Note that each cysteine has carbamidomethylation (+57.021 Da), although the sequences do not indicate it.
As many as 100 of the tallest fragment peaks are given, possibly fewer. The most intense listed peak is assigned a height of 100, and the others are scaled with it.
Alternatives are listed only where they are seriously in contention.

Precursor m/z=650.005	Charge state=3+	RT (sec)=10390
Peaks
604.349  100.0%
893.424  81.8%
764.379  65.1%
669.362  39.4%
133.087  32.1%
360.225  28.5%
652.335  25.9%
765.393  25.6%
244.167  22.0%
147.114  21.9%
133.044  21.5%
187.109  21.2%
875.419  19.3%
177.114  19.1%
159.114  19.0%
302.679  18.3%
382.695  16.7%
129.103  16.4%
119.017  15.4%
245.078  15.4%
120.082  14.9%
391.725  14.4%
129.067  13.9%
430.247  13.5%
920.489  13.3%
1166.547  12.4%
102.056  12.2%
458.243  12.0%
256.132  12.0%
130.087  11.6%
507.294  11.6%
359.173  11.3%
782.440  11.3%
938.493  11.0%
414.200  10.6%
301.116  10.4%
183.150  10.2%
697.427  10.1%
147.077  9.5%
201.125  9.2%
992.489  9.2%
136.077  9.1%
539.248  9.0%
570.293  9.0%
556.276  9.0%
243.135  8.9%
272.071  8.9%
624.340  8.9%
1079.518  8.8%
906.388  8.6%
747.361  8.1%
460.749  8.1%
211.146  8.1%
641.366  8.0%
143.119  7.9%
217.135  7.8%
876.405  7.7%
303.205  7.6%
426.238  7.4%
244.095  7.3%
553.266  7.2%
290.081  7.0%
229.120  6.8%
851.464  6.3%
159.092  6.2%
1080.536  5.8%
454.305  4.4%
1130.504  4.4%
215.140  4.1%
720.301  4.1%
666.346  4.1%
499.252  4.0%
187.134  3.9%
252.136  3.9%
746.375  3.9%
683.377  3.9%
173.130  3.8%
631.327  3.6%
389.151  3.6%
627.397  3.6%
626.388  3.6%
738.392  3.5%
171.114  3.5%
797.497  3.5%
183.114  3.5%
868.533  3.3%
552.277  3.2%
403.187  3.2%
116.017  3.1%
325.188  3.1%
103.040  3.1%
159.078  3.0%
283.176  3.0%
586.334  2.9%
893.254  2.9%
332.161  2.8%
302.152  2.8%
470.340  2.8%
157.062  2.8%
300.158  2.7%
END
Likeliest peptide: VGVNEGLISSVECPFGGVK, probability 0.99
Modifications: only the fixed ones
Calculated mass: 1946.9772 Da
Matched intensity: 66%
Cleavages seen: 13 of 18
Protein: Succinate-semialdehyde dehydrogenase, mitochondrial (ALDH5A1, P51649)
Stretches of unproven order: V1-E5, G17-V18
Identified fragments:
- y(1), 147.11
- y(3), 303.21
- y(4), 360.23
- y(5), 507.29
- y(6), 604.35
- y(6)^2+, 302.68
- y(7), 764.38
- y(7)^2+, 382.70
- y(8), 893.42
- y(9), 992.49
- y(10), 1079.52
- y(11), 1166.55
- b(5), 499.25
- b(6), 556.28
- b(7), 669.36
- b(8), 782.44
- y(1)-NH3, 130.09
- y(7)-NH3, 747.36
- y(8)-H2O, 875.42
- y(8)-NH3, 876.41
- y(12)-H2O^2+, 631.33
- b(6)-NH3, 539.25
- b(7)-NH3, 652.34
- b(9)-H2O, 851.46
- b(10)-H2O, 938.49
- a(2), 129.10
- a(7), 641.37
- int(GL-CO), 143.12
- int(SV-CO), 159.11
- int(GL), 171.11
- int(IS-CO), 173.13
- int(IS-H2O), 183.11
- int(SV), 187.11
- int(IS), 201.13
- int(VE), 229.12
- int(NE), 244.10
- int(EC-H2O), 272.07
- int(EC), 290.08
- int(EGL), 300.16
- int(NEG), 301.12
- int(PFG), 302.15
- int(PFGG), 359.17
- int(VEC), 389.15
- int(SSVE), 403.19
- int(NEGL), 414.20
- int(PFGGV), 458.24
- Imm-E, 102.06
- Imm-F, 120.08
- Imm-C(cam), 133.04

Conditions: Sample organism: Homo sapiens. Sample details: method: Q Exactive, LC-MS/MS. Fragmentation technique: HCD.